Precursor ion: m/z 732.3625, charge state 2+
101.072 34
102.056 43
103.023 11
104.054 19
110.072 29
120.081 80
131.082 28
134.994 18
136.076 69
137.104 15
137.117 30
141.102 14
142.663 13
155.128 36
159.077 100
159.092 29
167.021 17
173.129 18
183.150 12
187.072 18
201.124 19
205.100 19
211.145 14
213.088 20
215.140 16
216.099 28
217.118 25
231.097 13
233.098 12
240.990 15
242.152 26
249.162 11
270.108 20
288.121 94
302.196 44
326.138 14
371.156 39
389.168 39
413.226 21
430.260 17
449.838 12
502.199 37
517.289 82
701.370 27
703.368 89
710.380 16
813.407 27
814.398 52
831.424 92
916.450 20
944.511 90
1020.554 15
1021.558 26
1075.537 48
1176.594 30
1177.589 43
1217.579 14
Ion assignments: [(101.072, "imm. Q"), (102.056, "imm. E"), (104.054, "imm. M"), (120.081, "imm. F"), (131.082, "a(2)"), (137.117, "y(1)-18"), (155.128, "y(1)"), (159.077, "b(2)"), (159.092, "imm. W"), (187.072, "GE internal"), (205.100, "TM-28 internal"), (213.088, "ET-18 internal"), (216.099, "SQ internal"), (231.097, "ET internal"), (233.098, "TM internal"), (242.152, "IQ internal"), (270.108, "b(3)-18"), (288.121, "b(3)"), (302.196, "y(2)"), (371.156, "b(4)-18"), (389.168, "b(4)"), (413.226, "y(3)-17"), (430.260, "y(3)"), (502.199, "b(5)-18"), (517.289, "y(4)"), (703.368, "y(5)"), (813.407, "y(6)-18"), (814.398, "y(6)-17"), (831.424, "y(6)"), (944.511, "y(7)"), (1176.594, "y(9)"), (1177.589, "y(9) 13C")]
Proposed peptides:
  TGETMIQWSQFK[Label:13C(6)15N(2)] (0.99)
PTMs: a heavy SILAC label on K12
Theoretical neutral mass: 1462.7006 Da
Bond coverage: 10 of 11
From protein: Serine/threonine-protein phosphatase 4 regulatory subunit 2 (PPP4R2, Q9NY27)
Location: 35-46
Organism: Homo sapiens
Order not shown by the fragments: T1-G2

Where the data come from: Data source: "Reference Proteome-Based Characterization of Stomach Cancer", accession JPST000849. Species: Homo sapiens. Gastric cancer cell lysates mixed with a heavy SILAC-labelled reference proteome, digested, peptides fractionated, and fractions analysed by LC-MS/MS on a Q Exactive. Recorded for this sample: strain: SNU-16; material: cells; health: stomach cancer; fraction: fraction 6. Protein digestion was performed with trypsin. Precursors were fragmented using HCD; instrument: Q Exactive.